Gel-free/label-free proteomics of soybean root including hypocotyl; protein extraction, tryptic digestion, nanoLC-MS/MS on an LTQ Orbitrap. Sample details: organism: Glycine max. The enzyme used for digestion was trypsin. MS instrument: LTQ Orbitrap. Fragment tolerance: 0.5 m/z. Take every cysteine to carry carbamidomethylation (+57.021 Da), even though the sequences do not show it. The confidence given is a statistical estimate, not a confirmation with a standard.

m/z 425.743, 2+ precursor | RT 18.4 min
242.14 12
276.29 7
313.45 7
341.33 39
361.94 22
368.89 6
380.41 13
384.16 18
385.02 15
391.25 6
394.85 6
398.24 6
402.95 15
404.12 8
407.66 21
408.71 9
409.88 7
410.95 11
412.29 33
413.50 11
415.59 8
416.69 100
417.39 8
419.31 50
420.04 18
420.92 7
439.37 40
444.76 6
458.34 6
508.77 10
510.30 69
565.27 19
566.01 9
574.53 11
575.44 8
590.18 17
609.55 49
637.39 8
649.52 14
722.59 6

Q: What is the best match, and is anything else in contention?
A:
1. GAIVAYTR	confident, 99%

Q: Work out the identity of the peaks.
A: 242.14 b3, 276.29 y2, 341.33 b4, 361.94 y6(2+), 412.29 b5, 416.69 parent-H2O(2+), 439.37 y3, 510.30 y4, 609.55 y5, 722.59 y6